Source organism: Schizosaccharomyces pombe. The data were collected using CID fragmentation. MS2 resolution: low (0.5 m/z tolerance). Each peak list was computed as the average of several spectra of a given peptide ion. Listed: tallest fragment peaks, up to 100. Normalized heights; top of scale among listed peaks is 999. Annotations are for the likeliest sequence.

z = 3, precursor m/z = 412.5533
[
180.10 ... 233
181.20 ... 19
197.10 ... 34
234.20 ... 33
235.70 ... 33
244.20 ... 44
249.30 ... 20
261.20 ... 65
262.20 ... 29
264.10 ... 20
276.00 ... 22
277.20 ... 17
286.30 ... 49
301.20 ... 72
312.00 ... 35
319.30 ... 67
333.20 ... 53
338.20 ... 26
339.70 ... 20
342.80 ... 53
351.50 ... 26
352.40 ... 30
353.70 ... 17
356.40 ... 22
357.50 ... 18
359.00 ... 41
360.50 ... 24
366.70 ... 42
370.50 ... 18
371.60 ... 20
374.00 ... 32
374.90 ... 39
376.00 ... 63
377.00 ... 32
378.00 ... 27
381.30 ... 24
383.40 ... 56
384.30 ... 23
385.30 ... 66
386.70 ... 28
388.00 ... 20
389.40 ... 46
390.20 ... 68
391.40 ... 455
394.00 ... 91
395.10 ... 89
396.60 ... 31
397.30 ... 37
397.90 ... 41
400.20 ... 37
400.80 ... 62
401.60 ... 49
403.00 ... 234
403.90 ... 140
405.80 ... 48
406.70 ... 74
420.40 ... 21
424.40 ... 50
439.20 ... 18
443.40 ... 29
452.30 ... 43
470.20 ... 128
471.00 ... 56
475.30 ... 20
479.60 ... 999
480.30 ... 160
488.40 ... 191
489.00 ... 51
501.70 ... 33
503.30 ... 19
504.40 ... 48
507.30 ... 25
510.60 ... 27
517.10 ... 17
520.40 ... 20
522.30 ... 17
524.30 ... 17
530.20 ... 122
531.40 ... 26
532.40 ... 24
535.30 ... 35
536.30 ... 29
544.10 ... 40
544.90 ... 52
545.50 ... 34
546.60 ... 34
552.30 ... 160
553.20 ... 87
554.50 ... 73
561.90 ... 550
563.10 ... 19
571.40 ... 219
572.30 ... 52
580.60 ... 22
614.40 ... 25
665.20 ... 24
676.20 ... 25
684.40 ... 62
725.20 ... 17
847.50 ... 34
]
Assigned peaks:
- 234.20: y(2)
- 261.20: b(2)
- 470.20: y(4)
- 488.40: y(8)++
- 552.30: b(4)
- 561.90: y(9)++
- 571.40: y(5)
- 572.30: y(5) isotope
- 684.40: y(6)
- 847.50: y(7)
Sequence: IM(ox)QYITHVSK, 99%
Formula: C55H90N14O16S | Source protein: Myosin-1 (myo1, Q9Y7Z8) | Protein positions: 146-155 | Taxon: Schizosaccharomyces pombe | Stretches of unproven order: H7-V8, S9-K10